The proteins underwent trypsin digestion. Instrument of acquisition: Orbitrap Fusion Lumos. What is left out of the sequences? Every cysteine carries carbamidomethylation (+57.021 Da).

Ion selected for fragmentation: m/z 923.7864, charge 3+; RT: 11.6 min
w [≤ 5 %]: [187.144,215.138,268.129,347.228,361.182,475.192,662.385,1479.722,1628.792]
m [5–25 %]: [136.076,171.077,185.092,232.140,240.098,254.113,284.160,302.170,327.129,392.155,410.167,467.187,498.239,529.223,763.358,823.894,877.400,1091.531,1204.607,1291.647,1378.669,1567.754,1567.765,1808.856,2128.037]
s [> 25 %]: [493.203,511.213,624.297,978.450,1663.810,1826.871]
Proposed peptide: (-17.03)-QQSTTLSTLYPSTSSLLTNHQHEGR (high, 99%)
Calculated mass: 2768.3365 Da
Mass error: +0.3 ppm
Backbone bonds with an ion: 17 of 24
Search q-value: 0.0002
Neutral mass: 2768.337 Da
Labelled peaks: {"136.08": "imm Y", "185.09": "int(PS)", "187.14": "int(TL-CO)", "215.14": "int(TL)", "232.14": "y2", "240.10": "b2", "284.16": "int(TLS-H2O)", "302.17": "int(TLS)", "327.13": "b3", "361.18": "y3", "410.17": "b4-H2O", "498.24": "y4", "511.21": "b5-H2O", "529.22": "b5", "624.30": "b6-H2O", "763.36": "y6", "823.89": "y15-NH3++", "877.40": "y7", "978.45": "y8", "1091.53": "y9", "1204.61": "y10", "1291.65": "y11", "1378.67": "y12", "1479.72": "y13", "1663.81": "y15", "1808.86": "y16-H2O", "1826.87": "y16", "2128.04": "y19"}